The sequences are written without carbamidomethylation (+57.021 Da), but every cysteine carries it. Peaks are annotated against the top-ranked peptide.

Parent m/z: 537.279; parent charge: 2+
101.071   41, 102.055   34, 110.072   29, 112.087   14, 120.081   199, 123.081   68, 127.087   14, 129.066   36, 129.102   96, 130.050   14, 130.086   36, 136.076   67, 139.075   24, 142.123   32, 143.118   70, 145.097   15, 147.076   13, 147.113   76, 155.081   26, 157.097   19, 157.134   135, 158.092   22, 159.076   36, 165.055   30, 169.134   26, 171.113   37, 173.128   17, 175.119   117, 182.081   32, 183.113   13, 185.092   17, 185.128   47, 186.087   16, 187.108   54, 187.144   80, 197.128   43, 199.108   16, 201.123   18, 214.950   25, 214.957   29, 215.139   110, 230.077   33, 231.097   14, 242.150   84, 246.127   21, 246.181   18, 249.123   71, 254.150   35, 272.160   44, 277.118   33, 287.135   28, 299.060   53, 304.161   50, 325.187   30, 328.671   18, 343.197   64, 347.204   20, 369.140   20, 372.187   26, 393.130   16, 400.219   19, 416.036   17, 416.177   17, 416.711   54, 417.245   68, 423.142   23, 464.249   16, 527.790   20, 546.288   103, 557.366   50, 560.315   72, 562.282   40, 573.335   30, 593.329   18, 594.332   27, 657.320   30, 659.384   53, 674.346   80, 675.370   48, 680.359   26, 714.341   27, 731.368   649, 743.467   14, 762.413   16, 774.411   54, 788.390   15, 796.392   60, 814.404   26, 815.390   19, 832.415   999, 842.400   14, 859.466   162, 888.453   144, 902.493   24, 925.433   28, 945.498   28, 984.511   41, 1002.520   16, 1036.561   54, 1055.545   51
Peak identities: [(101.071, "a2"), (102.055, "immonium E"), (112.087, "immonium R-17"), (129.066, "b2"), (143.118, "internal GI-28"), (158.092, "y1-17"), (159.076, "internal TG"), (171.113, "internal GI"), (175.119, "y1"), (186.087, "internal GQ"), (187.144, "internal IT-28"), (197.128, "internal IT-18"), (215.139, "internal IT"), (242.150, "b3"), (254.150, "internal GIT-18"), (272.160, "internal GIT"), (287.135, "y2-17"), (304.161, "y2"), (325.187, "b4-18"), (328.671, "y5-18^2"), (343.197, "b4"), (400.219, "b5"), (416.177, "internal TGQE"), (416.711, "y7^2"), (417.245, "y3"), (464.249, "y8-18^2"), (546.288, "y4"), (657.320, "b7"), (674.346, "y5"), (714.341, "y6-17"), (731.368, "y6"), (814.404, "y7-18"), (815.390, "y7-17"), (832.415, "y7"), (945.498, "y8"), (984.511, "y9-18"), (1002.520, "y9")]
Leading candidate: AGITGQELER
Reliability: 90%
Modified residues: none; Intensity explained: 55%; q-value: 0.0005; Source protein: Alkyldihydroxyacetonephosphate synthase, peroxisomal (AGPS, O00116); Taxon: Homo sapiens; Cleavage: one end was not made by the enzyme

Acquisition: The sample was obtained from Homo sapiens. Sample conditions: strain: U2OS; material: cell lysate pull-down (bound fraction); extract: nanotrap immunoprecipitation. The proteins had been digested by trypsin. Analysis was carried out on Q Exactive HF. Where isotope peaks gave a fragment's charge, it was converted to its singly charged m/z.